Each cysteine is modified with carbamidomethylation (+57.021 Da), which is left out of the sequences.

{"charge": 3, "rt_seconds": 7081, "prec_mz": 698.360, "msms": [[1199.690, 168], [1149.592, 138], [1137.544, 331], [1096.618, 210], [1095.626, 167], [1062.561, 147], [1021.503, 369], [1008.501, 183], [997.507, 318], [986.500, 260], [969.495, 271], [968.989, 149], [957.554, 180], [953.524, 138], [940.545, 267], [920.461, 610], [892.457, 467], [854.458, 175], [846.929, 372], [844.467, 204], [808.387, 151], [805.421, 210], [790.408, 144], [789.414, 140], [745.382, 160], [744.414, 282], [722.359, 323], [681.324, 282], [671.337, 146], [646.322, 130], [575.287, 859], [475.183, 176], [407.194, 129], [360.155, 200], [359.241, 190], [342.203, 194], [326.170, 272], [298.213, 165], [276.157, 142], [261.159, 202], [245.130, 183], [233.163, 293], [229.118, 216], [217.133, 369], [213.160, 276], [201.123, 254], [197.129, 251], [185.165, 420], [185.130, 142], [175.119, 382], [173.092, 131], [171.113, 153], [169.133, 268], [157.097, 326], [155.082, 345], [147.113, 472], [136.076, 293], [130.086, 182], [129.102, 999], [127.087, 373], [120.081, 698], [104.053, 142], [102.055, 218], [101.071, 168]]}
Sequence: VGPFDDISLKEGLFPAMEK, firm
Cleavages seen: 13 of 18; Order not fixed by the main ion series: D6-L9, G12-L13, P15-A16
Fragment assignments: 147.113 is y1 +K, 276.157 is y2 +E, 407.194 is y3 +M, 575.287 is y5 +PA, 722.359 is y6 +F, 892.457 is y8 +GL, 1021.503 is y9 +E, 1149.592 is y10 +K, 789.414 is y14 2+, 846.929 is y15 2+ +D, 920.461 is y16 2+ +F, 968.989 is y17 2+ +P, 997.507 is y18 2+ +G, 157.097 is b2 +VG, 130.086 is y1-NH3, 129.102 is a2, 360.155 is int(PFD), 475.183 is int(PFDD), 102.055 is imm E, 104.053 is imm M, 120.081 is imm F, 969.495 is y17 2+ 13C

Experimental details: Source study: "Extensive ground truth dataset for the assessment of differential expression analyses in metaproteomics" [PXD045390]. The digest was prepared with trypsin. Instrument: Orbitrap Exploris 480, HCD.